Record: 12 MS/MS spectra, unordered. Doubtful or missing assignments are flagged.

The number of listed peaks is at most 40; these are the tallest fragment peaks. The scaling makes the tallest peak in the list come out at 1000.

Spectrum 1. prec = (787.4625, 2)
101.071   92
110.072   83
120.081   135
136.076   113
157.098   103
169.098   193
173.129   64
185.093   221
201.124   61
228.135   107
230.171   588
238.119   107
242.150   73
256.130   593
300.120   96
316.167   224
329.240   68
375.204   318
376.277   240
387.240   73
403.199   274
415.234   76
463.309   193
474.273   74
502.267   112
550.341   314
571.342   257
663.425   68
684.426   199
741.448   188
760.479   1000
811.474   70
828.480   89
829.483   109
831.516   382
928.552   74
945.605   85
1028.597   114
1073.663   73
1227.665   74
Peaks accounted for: y1 +K(tmt) = 376.277 | y2 +S = 463.309 | y3 +S = 550.341 | y4 +L = 663.425 | y5 +P = 760.479 | y6 +A = 831.516 | b2 +SP = 185.093 | b3 +A = 256.130 | b4 +F = 403.199 | b5 +V = 502.267 | b3-H2O = 238.119 | a2 = 157.098 | a3 = 228.135 | a4 = 375.204 | a5 = 474.273 | int PA = 169.098 | int LS-CO = 173.129 | int LS = 201.124 | int QL = 242.150 | int PAF = 316.167 | int PAFV = 415.234 | Imm-Q = 101.071 | Imm-F = 120.081 | intact tag = 230.171
Match: SPAFVQLAPLSSK(tmt)
Confidence in the match: high, 99%
Runners-up: none close
Error: +1.7 ppm
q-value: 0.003
Protein: Host cell factor 1 (HCFC1, P51610)

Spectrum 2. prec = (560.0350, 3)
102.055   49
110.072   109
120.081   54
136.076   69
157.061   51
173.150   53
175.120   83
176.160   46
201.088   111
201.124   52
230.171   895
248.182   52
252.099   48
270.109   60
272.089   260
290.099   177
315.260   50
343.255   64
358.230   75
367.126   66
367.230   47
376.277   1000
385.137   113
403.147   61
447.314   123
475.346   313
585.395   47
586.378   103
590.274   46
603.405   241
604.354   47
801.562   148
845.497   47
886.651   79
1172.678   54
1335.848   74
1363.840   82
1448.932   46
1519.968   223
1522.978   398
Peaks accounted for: y1 +K(tmt) = 376.277 | b1 +(tmt)-L = 343.255 | b4 +SSS = 604.354 | b6 +IQ = 845.497 | a1 = 315.260 | int QVK(tmt) = 585.395 | intact tag = 230.171
Match: (tmt)-LSSSIQVK(tmt)K(tmt) via the M+1 peak
Confidence in the match: fairly high, 95%
Runners-up: none close
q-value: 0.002
Protein: ELL-associated factor 1 (EAF1, Q96JC9)

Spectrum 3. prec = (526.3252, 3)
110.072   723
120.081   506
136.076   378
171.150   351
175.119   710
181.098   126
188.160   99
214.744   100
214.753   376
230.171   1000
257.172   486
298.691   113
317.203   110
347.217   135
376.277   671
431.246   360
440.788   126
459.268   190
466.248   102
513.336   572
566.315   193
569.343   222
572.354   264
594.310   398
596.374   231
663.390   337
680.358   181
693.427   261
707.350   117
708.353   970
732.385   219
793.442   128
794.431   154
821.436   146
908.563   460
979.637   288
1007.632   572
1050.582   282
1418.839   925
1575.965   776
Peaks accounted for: y1 +R = 175.119 | y5 = 569.343 | b4 = 908.563 | b5 +V = 1007.632 | a5 = 979.637 | precursor = 1575.965 | Imm-Y = 136.076 | intact tag = 230.171
Match: (tmt)-TGK(tmt)YVPPSLR via the M+1 peak
Confidence in the match: very low, 35%
Runners-up: (tmt)-QTSTK(tmt)GQVLR via the M+1 peak, very low, 15%
Another sequence also explains some of the peaks.

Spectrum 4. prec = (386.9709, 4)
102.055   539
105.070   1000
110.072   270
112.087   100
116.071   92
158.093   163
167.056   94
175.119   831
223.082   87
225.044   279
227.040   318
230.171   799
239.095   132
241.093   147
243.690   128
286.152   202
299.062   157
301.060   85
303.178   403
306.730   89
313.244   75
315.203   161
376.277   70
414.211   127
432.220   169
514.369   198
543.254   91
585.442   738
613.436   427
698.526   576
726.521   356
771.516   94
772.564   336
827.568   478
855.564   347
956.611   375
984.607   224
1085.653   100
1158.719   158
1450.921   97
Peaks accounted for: y1 +R = 175.119 | y2 +Q = 303.178 | y3 +E = 432.220 | b2 +RK(tmt) = 514.369 | b3 +V = 613.436 | b4 +L = 726.521 | b5 +E = 855.564 | b6 +E = 984.607 | y1-NH3 = 158.093 | y2-NH3 = 286.152 | y3-H2O = 414.211 | y4-H2O = 543.254 | a3 = 585.442 | a4 = 698.526 | a5 = 827.568 | a6 = 956.611 | Imm-E = 102.055 | Imm-R-NH3 = 112.087 | intact tag = 230.171
Match: RK(tmt)VLEEEEQR
Confidence in the match: high, 99%
Runners-up: none close
Error: +1.5 ppm
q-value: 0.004
Protein: Caldesmon (CALD1, Q05682)

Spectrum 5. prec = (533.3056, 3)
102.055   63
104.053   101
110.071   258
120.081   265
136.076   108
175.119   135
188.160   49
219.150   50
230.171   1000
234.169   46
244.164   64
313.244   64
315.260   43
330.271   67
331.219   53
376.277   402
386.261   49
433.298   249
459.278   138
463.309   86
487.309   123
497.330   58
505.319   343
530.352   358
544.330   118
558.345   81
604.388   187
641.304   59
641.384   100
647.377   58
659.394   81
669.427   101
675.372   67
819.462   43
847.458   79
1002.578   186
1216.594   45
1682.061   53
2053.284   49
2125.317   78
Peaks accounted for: y1 +K(tmt) = 376.277 | y2 +E = 505.319 | y3 +V = 604.388 | b2 +K(tmt)E = 487.309 | b3 +G = 544.330 | b4 +M = 675.372 | b6 +TA = 847.458 | a1 = 330.271 | a4 = 647.377 | a6 = 819.462 | Imm-E = 102.055 | Imm-M = 104.053 | Imm-F = 120.081 | intact tag = 230.171
Match: K(tmt)EGMTAFVEK(tmt)
Confidence in the match: fairly high, 90%
Runners-up: (tmt)-KEGMTAFVEK(tmt), very low, 5%
Localization is not certain.
Error: -0.1 ppm
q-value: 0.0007
Protein: Enoyl-CoA hydratase, mitochondrial (ECHS1, P30084)

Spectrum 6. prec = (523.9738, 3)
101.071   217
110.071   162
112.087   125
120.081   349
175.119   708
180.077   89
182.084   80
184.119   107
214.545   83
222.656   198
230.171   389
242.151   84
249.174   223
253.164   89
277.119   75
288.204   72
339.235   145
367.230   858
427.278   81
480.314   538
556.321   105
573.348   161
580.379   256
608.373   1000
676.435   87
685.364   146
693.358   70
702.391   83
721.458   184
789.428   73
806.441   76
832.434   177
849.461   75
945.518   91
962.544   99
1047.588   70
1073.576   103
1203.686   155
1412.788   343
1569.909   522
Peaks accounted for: y1 +R = 175.119 | y3(2+) +LR = 222.656 | y4 +E = 573.348 | y5 +E = 702.391 | y6 +F = 849.461 | y7 +L = 962.544 | y9 +LQ = 1203.686 | b1 +(tmt)-H = 367.230 | b1(2+) = 184.119 | b2 +L = 480.314 | b3 +Q = 608.373 | b4 +L = 721.458 | y3-NH3 = 427.278 | y4-NH3 = 556.321 | y5-NH3 = 685.364 | y6-NH3 = 832.434 | y7-NH3 = 945.518 | y8-NH3 = 1073.576 | a1 = 339.235 | a3 = 580.379 | precursor = 1569.909 | int LQ = 242.151 | int FE = 277.119 | Imm-Q = 101.071 | Imm-H = 110.071 | Imm-R-NH3 = 112.087 | Imm-F = 120.081 | intact tag = 230.171
Match: (tmt)-HLQLFEELRR
Confidence in the match: high, 99%
Runners-up: none close
Error: +0.4 ppm
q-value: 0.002
Protein: Pyruvate kinase PKM (PKM, P14618)
Specificity: one end was not made by the enzyme

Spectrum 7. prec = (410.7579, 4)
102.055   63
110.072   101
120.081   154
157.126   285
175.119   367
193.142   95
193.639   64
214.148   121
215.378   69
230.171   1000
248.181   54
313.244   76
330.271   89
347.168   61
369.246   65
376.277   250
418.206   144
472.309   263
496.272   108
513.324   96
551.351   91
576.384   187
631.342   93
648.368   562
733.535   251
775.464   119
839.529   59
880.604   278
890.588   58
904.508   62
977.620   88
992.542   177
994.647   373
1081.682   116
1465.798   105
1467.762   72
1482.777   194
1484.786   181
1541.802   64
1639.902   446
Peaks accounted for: y1 +K(tmt) = 376.277 | y2 +K(tmt) = 733.535 | y3 +F = 880.604 | y4 +N = 994.647 | y5 +S = 1081.682 | b2 +(tmt)-KN = 472.309 | y4-NH3 = 977.620 | a1 = 330.271 | Imm-F = 120.081 | intact tag = 230.171
Match: (tmt)-KNSSNFK(tmt)K(tmt)
Confidence in the match: fairly high, 85%
Runners-up: K(tmt)NSSNFK(tmt)K(tmt), very low, 5%
Localization is not certain.
Error: -0.0 ppm
Protein: Histone deacetylase 1 (HDAC1, Q13547)

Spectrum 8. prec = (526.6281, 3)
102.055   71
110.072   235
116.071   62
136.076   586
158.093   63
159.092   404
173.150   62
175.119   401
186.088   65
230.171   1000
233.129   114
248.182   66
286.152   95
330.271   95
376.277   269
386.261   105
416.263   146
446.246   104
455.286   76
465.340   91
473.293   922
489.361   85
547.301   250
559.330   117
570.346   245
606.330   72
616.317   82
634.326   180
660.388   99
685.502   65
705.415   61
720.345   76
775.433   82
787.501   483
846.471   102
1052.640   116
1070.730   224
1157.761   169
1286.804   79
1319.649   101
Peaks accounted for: y1 +R = 175.119 | y3 +LQ = 416.263 | y4 +M = 547.301 | y5 +L = 660.388 | b2 +K(tmt)D = 473.293 | b3 +P = 570.346 | y1-NH3 = 158.093 | y2-NH3 = 286.152 | b2-H2O = 455.286 | a1 = 330.271 | Imm-Y = 136.076 | intact tag = 230.171
Match: K(tmt)DPYANLMLQR
Confidence in the match: fairly high, 90%
Runners-up: none close
Error: +1.7 ppm
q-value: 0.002
Protein: Protein PAT1 homolog 1 (PATL1, Q86TB9)

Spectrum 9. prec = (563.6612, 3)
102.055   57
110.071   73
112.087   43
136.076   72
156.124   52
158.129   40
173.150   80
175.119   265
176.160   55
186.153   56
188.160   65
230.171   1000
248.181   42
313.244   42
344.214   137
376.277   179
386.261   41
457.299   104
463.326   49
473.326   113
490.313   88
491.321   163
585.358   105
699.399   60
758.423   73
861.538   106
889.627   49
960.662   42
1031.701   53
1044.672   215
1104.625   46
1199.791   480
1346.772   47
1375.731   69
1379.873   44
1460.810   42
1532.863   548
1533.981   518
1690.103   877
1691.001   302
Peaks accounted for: y1 +R = 175.119 | y5 = 861.538 | y7 +NE = 1104.625 | b1 +(tmt)-N = 344.214 | b2 +L = 457.299 | b3 +Q = 585.358 | b4 +N = 699.399 | Imm-E = 102.055 | Imm-R-NH3 = 112.087 | intact tag = 230.171
Match: (tmt)-NLQNEVTK(tmt)ER
Confidence in the match: fairly high, 90%
Runners-up: none close
Error: -0.3 ppm
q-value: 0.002
Protein: Pre-mRNA-processing-splicing factor 8 (PRPF8, Q6P2Q9)
Specificity: one end was not made by the enzyme

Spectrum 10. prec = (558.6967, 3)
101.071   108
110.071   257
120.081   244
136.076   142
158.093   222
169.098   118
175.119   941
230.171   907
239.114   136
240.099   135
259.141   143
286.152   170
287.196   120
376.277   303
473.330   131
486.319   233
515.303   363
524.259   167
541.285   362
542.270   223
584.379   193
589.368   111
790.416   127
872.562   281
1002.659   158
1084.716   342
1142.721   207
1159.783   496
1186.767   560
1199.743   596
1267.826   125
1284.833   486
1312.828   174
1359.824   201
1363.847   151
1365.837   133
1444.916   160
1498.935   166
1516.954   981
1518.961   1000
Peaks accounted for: y1 +R = 175.119 | y5 = 589.368 | b3 +(tmt)-GLD = 515.303 | b4 +K(tmt) = 872.562 | b5(2+) +V = 486.319 | b6 +I = 1084.716 | b8 +TV = 1284.833 | y1-NH3 = 158.093 | y2-NH3 = 259.141 | b7-H2O(2+) = 584.379 | intact tag = 230.171
Match: (tmt)-GLDK(tmt)VITVLTR via the M+1 peak
Confidence in the match: high, 99%
Runners-up: none close
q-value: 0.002
Protein: Maternal embryonic leucine zipper kinase (MELK, Q14680)

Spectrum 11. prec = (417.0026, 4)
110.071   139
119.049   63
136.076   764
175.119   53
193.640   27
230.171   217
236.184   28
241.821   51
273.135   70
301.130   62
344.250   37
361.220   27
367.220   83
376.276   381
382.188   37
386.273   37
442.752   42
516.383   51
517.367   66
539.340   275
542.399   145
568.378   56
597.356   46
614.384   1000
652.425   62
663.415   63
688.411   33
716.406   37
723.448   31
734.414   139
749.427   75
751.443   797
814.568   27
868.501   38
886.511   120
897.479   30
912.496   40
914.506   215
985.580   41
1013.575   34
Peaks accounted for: y1 +K(tmt) = 376.276 | y2 +Y = 539.340 | y3 +L = 652.425 | b1 +(tmt)-R = 386.273 | b1(2+) = 193.640 | b3 +LN(deam) = 614.384 | b4 +H = 751.443 | b5 +Y = 914.506 | b6 +V = 1013.575 | b3-NH3 = 597.356 | b4-NH3 = 734.414 | b4-H2O(2+) = 367.220 | b5-NH3 = 897.479 | a4 = 723.448 | a5 = 886.511 | a6 = 985.580 | int HY-CO = 273.135 | int HY = 301.130 | Imm-H = 110.071 | Imm-Y = 136.076 | intact tag = 230.171
Match: (tmt)-RLN(deam)HYVLYK(tmt)
Confidence in the match: fairly high, 95%
Runners-up: none close
Error: -0.2 ppm
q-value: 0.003
Protein: 26S proteasome non-ATPase regulatory subunit 3 (PSMD3, O43242)

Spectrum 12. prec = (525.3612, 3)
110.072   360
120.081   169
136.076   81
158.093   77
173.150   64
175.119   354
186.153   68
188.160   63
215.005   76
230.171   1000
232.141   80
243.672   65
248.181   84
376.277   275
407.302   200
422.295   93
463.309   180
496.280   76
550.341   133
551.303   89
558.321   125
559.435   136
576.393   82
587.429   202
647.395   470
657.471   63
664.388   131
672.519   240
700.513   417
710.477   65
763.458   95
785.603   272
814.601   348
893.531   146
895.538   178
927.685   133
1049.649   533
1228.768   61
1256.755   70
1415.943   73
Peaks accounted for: y1 +K(tmt) = 376.277 | y2 +S = 463.309 | y3 +S = 550.341 | y4 +P = 647.395 | b1 +(tmt)-K(tmt) = 587.429 | b2 +L = 700.513 | b3(2+) +L = 407.302 | a1 = 559.435 | a2 = 672.519 | a3 = 785.603 | intact tag = 230.171
Match: (tmt)-K(tmt)LLLPSSK(tmt) via the M+1 peak
Confidence in the match: high, 99%
Runners-up: none close
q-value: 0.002
Protein: Bifunctional 3'-5' exonuclease/ATP-dependent helicase WRN (WRN, Q14191)

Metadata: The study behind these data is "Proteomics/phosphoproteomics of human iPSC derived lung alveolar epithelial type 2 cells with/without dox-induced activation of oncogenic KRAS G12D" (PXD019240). Species: Homo sapiens. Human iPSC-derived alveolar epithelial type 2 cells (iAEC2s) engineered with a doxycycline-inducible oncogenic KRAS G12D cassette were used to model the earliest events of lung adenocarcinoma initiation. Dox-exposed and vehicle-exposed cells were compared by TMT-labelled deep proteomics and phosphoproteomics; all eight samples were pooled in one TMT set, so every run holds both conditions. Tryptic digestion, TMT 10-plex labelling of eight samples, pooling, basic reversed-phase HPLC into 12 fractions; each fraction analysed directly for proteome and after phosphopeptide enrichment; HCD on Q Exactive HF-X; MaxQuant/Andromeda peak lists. Protease for the digest: trypsin. Data were collected on Q Exactive HF-X. Processing: isotope clusters collapsed and converted to charge 1; other peaks left as measured.